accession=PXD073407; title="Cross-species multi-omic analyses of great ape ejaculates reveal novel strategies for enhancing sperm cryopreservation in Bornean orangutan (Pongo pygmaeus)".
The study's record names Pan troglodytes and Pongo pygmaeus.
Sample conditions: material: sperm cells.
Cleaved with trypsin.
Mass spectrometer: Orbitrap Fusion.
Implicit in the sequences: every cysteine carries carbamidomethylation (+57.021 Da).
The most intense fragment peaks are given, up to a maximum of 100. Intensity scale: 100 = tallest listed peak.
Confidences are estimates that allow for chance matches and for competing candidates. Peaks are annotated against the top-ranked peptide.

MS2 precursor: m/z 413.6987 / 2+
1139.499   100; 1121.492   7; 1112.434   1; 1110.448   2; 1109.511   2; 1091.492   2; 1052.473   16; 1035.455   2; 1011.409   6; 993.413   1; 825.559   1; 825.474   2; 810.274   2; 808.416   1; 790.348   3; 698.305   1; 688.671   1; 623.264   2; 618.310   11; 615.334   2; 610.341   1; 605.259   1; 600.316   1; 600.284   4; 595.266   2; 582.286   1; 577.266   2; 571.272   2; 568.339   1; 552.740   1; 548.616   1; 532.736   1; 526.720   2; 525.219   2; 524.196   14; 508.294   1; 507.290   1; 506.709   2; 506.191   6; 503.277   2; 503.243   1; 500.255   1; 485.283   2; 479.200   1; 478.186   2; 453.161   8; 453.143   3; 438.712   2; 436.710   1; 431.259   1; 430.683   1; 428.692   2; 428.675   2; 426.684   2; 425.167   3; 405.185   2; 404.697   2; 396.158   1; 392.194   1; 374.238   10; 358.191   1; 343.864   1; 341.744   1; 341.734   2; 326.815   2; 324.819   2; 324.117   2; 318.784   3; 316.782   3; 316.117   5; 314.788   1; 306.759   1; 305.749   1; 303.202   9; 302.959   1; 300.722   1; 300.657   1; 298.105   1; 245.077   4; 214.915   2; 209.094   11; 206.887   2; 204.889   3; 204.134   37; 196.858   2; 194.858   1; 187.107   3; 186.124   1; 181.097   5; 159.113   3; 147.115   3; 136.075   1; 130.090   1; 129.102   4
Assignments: 147.115 (y1 +K), 204.134 (y2 +G), 303.202 (y3 +V), 374.238 (y4 +A), 503.277 (y5 +E), 618.310 (y6 +D), 358.191 (y7^2 +P), 209.094 (b2 +(-17.03)-QP), 324.117 (b3 +D), 453.161 (b4 +E), 524.196 (b5 +A), 623.264 (b6 +V), 129.102 (y1-H2O), 186.124 (y2-H2O), 187.107 (y2-NH3), 300.657 (y6-H2O^2), 506.191 (b5-H2O), 605.259 (b6-H2O), 181.097 (a2), 425.167 (a4), 404.697 (prec-H2O^2), 405.185 (prec-NH3^2)
Leading candidate: (-17.03)-QPDEAVGK, firm, 99%
PTMs: cyclisation to pyroglutamate on the N-terminus
Elemental formula: C35H55N9O14
Monoisotopic mass: 825.3868 Da
Explained intensity: 36%
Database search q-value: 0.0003